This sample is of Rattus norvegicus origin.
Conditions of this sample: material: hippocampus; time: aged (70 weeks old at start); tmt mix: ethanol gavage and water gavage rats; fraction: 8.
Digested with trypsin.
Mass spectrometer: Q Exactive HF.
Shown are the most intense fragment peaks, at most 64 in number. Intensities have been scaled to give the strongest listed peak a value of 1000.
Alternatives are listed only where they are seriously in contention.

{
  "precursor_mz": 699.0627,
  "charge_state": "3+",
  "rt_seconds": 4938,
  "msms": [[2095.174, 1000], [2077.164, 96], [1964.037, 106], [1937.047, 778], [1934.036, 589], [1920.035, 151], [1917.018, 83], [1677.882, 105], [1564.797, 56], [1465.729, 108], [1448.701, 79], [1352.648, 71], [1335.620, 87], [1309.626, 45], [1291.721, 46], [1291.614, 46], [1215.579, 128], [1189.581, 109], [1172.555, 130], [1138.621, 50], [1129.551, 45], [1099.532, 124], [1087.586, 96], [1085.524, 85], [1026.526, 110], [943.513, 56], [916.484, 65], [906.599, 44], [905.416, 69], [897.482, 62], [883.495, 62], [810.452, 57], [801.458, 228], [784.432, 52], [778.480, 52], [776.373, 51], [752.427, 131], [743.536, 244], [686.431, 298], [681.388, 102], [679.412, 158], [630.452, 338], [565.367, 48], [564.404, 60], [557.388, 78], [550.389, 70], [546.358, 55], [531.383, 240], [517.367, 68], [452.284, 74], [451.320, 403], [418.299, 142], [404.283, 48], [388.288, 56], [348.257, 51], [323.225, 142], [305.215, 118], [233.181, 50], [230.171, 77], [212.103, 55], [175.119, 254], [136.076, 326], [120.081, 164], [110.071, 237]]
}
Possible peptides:
1) (tmtpro)-LLVLYSGEDDELLRR (99%)
Chemical formula: C87[13C]7H156N22[15N]2O29 | Monoisotopic mass: 2094.1646 Da | Share of listed intensity explained: 46% | Bond coverage: 10 of 14 | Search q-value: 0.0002
Fragment ions:
| m/z | ion |
|---|---|
| 136.076 | imm. Y |
| 175.119 | y1 |
| 305.215 | tag ion |
| 418.299 | b1 |
| 531.383 | b2 |
| 557.388 | y4 |
| 630.452 | b3 |
| 686.431 | y5 |
| 743.536 | b4 |
| 784.432 | y6-NH3 |
| 801.458 | y6 |
| 906.599 | b5 |
| 916.484 | y7 |
| 1085.524 | y9-NH3 |
| 1172.555 | y10-NH3 |
| 1189.581 | y10 |
| 1335.620 | y11-NH3 |
| 1352.648 | y11 |
| 1448.701 | y12-NH3 |
| 1465.729 | y12 |
| 1564.797 | y13 |
| 1677.882 | y14 |
| 2095.174 | prec |